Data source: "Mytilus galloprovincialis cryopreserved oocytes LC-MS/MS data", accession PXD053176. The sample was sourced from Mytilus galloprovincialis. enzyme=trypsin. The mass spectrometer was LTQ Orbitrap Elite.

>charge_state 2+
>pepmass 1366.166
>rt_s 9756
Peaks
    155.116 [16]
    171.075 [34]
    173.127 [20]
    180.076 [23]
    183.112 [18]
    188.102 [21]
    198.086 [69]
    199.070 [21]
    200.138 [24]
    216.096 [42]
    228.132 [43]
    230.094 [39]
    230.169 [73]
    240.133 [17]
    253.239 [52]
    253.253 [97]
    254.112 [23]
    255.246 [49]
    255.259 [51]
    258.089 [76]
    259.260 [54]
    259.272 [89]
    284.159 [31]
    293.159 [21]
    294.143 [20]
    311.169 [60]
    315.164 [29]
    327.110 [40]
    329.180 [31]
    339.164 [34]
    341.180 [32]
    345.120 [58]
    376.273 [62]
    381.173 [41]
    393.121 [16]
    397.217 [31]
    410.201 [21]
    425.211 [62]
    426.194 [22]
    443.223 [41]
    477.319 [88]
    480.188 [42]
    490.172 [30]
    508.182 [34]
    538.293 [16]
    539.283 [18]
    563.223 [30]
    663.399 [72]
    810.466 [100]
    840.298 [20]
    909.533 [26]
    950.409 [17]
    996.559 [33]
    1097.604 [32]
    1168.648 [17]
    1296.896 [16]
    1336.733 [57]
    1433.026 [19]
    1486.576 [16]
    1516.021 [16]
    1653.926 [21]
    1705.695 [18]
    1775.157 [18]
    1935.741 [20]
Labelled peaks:
- 376.273: y(1) +K[+229.1629]
- 477.319: y(2) +T
- 663.399: y(3) +W
- 810.466: y(4) +F
- 909.533: y(5) +V
- 996.559: y(6) +S
- 1097.604: y(7) +T
- 1168.648: y(8) +A
- 1336.733: y(10) +PA
- 216.096: b(2) +QS
- 329.180: b(3) +I
- 443.223: b(4) +N
- 198.086: b(2)-H2O
- 199.070: b(2)-NH3
- 311.169: b(3)-H2O
- 425.211: b(4)-H2O
- 426.194: b(4)-NH3
- 538.293: b(5)-H2O
- 539.283: b(5)-NH3
- 188.102: a(2)
- 240.133: internal PAA
- 315.164: internal SIN
- 327.110: internal PC[+57.0215]S-H2O
- 341.180: internal PAAT
- 345.120: internal PC[+57.0215]S
- 508.182: internal PC[+57.0215]SY
- 230.169: tag ion
Plausible peptides: {"QSINIPC[+57.0215]SYMSNPAATSVFWTK[+229.1629]": 0.99}
Mods: carbamidomethylation on C7 and a TMT 6/10/11-plex tag on K22 | Formula: C119[13C]4H188N29[15N]O36S2 | Calculated monoisotopic mass: 2730.3348 Da | Matched intensity: 49% | Cleavages seen: 12 of 21 | Protein's organism: Mytilus galloprovincialis | Neutral mass: 2730.317 Da | Order not shown by the fragments: Q1-S2, I5-N12, P13-A14